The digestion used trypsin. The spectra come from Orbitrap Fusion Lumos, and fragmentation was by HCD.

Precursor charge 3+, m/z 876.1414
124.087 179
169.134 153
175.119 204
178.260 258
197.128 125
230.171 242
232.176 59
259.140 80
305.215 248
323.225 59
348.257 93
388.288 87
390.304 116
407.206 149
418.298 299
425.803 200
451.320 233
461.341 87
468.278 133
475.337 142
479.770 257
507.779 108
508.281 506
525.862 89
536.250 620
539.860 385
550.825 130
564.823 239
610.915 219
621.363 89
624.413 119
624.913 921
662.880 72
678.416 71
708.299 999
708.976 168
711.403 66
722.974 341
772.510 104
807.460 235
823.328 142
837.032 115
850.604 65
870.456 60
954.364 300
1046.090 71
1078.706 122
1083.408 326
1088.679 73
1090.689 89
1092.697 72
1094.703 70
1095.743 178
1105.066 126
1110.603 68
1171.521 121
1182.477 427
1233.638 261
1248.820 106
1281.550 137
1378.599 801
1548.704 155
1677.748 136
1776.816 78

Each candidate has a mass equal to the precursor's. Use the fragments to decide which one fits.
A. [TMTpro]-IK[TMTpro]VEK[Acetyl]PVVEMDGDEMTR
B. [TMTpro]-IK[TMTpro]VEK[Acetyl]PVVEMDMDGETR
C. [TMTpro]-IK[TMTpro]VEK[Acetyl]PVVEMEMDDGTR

A fits best.

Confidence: strong, 90%
Annotation:
175.119: y1
407.206: y3
536.250: y4
708.299: y6
823.328: y7
954.364: y8
1083.408: y9
1182.477: y10
1281.550: y11
1378.599: y12
1548.704: y13
1677.748: y14
1776.816: y15
1105.066: y16^2
418.298: b1
850.604: b2
425.803: b2^2
475.337: b3^2
1078.706: b4
539.860: b4^2
1248.820: b5
624.913: b5^2
722.974: b7^2
772.510: b8^2
837.032: b9^2
1046.090: b13^2
1110.603: b14^2
259.140: y2-NH3
390.304: a1
870.456: precursor-NH3^3
169.134: internal-PV-CO
197.128: internal-PV
305.215: tag ion